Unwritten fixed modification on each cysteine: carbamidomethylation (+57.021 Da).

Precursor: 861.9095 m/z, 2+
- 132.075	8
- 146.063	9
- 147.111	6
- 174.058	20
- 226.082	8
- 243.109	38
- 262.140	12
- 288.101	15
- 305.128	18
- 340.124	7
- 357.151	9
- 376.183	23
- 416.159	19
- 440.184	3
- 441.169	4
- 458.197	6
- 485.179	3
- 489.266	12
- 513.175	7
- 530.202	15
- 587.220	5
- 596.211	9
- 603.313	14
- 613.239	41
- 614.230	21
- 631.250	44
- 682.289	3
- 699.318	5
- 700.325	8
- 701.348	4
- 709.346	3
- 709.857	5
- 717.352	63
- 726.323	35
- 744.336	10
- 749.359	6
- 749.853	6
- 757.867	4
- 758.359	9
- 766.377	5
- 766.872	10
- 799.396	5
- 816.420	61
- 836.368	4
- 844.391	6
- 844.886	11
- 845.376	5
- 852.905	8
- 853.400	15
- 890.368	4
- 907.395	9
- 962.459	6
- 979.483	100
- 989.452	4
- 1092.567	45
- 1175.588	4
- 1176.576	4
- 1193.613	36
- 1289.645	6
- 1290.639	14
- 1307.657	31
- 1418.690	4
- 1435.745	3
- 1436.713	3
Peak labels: 147.11 (y1 +K), 262.14 (y2 +D), 376.18 (y3 +N), 489.27 (y4 +L), 603.31 (y5 +N), 717.35 (y6 +N), 816.42 (y7 +V), 979.48 (y8 +Y), 1092.57 (y9 +L), 1193.61 (y10 +T), 1307.66 (y11 +N), 174.06 (b1 +(+42.01)-M), 288.10 (b2 +N), 416.16 (b3 +Q), 530.20 (b4 +N), 631.25 (b5 +T), 744.34 (b6 +L), 907.40 (b7 +Y), 700.33 (y6-NH3), 799.40 (y7-NH3), 962.46 (y8-NH3), 1289.65 (y11-H2O), 1290.64 (y11-NH3), 1418.69 (y12-NH3), 766.38 (y13-H2O++), 766.87 (y13-NH3++), 513.18 (b4-NH3), 613.24 (b5-H2O), 726.32 (b6-H2O), 890.37 (b7-NH3), 146.06 (a1), 852.91 (prec-H2O++), 853.40 (prec-NH3++), 243.11 (NQ internal), 357.15 (NQN internal), 458.20 (NQNT internal)
Best hit: (+42.01)-MNQNTLYVNNLNDK
Confidence: very strong, 99%
Elemental formula: C72H115N21O26S; Calculated mass: 1721.8043 Da; Error: +0.1 ppm; Share of listed intensity explained: 81%; Cleavages seen: 13 of 13; From protein: Probable U2 small nuclear ribonucleoprotein B'' (msl1, Q7LL14); Protein positions: 1-14; Order not fixed by the main ion series: none

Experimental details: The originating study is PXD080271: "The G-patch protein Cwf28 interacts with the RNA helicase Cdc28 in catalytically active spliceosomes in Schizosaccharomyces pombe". Sample species: Schizosaccharomyces pombe. Experimental condition: strain: h- cwf28-TAP::KanMX4; genotype: Cwf28 C-terminally TAP-tagged; material: tandem affinity purification eluate from cells; treatment: bait: Cwf28-TAP; medium: YE + 5S, 32 °C; extract: tandem affinity purification, tryptic digest. The proteins were cleaved with trypsin. Note that the data were acquired on LTQ Orbitrap Elite with HCD fragmentation.